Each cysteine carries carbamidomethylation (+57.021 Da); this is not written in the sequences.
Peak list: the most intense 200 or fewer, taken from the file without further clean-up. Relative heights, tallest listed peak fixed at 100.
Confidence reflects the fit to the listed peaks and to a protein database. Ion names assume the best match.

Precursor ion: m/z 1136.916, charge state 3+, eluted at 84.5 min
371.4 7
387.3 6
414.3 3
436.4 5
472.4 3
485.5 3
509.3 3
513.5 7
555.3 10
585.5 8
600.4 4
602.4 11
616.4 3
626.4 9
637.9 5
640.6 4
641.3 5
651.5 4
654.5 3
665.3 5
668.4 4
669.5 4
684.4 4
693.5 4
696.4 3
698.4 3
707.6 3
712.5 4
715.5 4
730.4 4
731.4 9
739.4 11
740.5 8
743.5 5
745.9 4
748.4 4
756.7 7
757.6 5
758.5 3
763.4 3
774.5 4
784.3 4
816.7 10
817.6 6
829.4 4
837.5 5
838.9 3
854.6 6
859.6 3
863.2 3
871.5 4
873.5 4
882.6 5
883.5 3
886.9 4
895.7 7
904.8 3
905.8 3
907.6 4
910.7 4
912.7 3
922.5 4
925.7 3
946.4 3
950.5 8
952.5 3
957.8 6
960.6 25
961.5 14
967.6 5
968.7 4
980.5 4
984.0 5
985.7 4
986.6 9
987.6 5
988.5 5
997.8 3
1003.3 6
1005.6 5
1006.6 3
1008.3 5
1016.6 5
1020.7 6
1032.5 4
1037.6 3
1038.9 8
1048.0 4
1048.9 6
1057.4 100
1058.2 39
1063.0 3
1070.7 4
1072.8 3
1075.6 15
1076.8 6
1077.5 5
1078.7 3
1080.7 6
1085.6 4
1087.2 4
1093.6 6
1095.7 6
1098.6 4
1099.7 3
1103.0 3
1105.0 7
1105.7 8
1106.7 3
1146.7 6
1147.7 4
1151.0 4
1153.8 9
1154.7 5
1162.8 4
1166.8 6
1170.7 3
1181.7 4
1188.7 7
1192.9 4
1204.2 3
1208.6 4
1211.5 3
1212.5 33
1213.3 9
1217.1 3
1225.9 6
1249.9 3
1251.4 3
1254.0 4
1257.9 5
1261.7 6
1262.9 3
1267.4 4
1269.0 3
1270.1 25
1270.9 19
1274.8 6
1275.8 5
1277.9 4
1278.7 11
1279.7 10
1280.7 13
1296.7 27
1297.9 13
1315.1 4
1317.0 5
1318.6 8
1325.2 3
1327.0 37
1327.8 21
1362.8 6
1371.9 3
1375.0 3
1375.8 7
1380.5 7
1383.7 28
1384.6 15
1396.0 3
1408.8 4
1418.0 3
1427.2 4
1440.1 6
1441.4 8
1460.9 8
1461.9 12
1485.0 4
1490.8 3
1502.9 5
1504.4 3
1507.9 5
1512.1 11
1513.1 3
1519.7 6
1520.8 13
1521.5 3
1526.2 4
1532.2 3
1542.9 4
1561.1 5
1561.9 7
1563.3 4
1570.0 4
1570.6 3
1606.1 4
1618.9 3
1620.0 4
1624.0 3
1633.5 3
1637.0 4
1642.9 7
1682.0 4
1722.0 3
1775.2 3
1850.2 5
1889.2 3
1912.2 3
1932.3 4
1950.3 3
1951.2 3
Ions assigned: {"371.4": "b4", "602.4": "y5", "626.4": "b6-H2O", "715.5": "y6", "816.7": "y7", "817.6": "y7 isotope", "871.5": "b8", "960.6": "y9", "961.5": "y9 isotope", "986.6": "b9", "987.6": "b9 isotope", "1057.4": "y20++", "1075.6": "y10", "1212.5": "y22++", "1270.1": "y23++", "1274.8": "y12", "1275.8": "y12 isotope", "1278.7": "b11-H2O", "1296.7": "b11", "1297.9": "b11 isotope", "1327.0": "y24++", "1460.9": "y13", "1520.8": "b14-NH3"}
Potential peptides:
1. ATVVCLINDFYPGSVNVVWKADGSTINQNVK [0.99]
Explained intensity: 30%
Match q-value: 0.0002
Precursor neutral mass: 3407.726 Da
Order not fixed by the main ion series: A1-V4, C5-I7, F10-Y11, P12-V18, K20-A21, G23-S24, N27-K31

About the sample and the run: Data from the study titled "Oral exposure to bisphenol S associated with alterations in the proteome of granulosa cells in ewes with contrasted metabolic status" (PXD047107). Organism: Ovis aries. The sample: strain: Ile-de-France; material: granulosa cells from preovulatory follicles; fraction: gel band 1. Cleaved with trypsin. The spectra were recorded on LTQ Orbitrap Velos. Fragment tolerance: 0.5 m/z.